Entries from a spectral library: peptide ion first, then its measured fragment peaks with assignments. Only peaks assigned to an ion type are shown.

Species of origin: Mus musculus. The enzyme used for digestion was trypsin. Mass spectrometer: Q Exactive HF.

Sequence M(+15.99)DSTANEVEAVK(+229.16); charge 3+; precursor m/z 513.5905
199.071 88 b_2-CH4SO
230.170 998 tag ion
263.070 208 b_2
286.103 39 b_3-CH4SO
332.091 34 b_3-H2O
350.101 49 b_3
376.276 999 y_1
433.138 84 b_4-H2O
451.149 39 b_4
475.344 392 y_2
504.175 61 b_5-H2O
546.381 321 y_3
636.229 38 b_6
657.412 60 y_4-H2O
675.424 206 y_4
701.272 33 b_7-CH4SO
765.271 81 b_7
Posterior probability: 0.99

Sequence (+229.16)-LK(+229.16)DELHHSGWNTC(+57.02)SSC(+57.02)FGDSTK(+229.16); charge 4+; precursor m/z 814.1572
120.081 478 imm(F)
133.043 239 imm(C(cam))
159.092 69 imm(W)
225.098 109 int(HS)
230.171 999 tag ion
248.070 63 int(C(+57.02)S)
262.086 67 int(TC(+57.02))
376.276 566 y_1
408.273 270 b_3^2+
472.795 158 b_4^2+
477.324 268 y_2
492.618 158 b_9^3+
529.337 202 b_5^2+
564.356 665 y_3
592.659 198 b_11^3+
597.867 551 b_6^2+
626.342 88 b_12^3+
666.397 202 b_7^2+
679.383 216 y_4
700.909 82 b_8-H2O^2+
709.913 72 b_8^2+
710.413 73 b_8^2+ 13C
729.418 71 b_9-H2O^2+
736.405 644 y_5
738.422 122 b_9^2+
883.474 231 y_6
888.485 124 b_11^2+
944.583 121 b_4
1043.504 65 y_7
1057.668 97 b_5
1166.731 87 a_6
1194.729 161 b_6
Posterior probability: 0.99

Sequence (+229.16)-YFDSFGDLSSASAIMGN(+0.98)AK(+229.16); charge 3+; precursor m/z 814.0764
120.081 431 imm(F)
159.077 39 int(SA)
230.170 612 tag ion
320.124 67 int(FGD)
365.238 49 a_1
376.276 498 y_1
393.233 155 b_1
447.313 760 y_2
540.303 36 b_2
562.339 129 y_3
619.362 418 y_4
655.329 452 b_3
724.350 151 b_4-H2O
742.362 352 b_4
750.399 210 y_5
889.429 160 b_5
946.450 60 b_6
1061.477 999 b_7
1174.563 47 b_8
1175.565 54 b_8 13C
Posterior probability: 0.99

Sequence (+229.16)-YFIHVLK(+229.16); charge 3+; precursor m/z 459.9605
120.081 129 imm(F)
136.076 35 imm(Y)
209.140 75 int(HV-CO)
230.170 460 tag ion
237.135 41 int(HV)
365.239 115 a_1
376.276 468 y_1
393.233 540 b_1
395.726 10 b_4^2+
489.360 528 y_2
512.308 203 a_2
540.302 999 b_2
588.429 160 y_3
625.391 162 a_3
653.386 532 b_3
725.487 33 y_4
790.444 16 b_4
Posterior probability: 0.99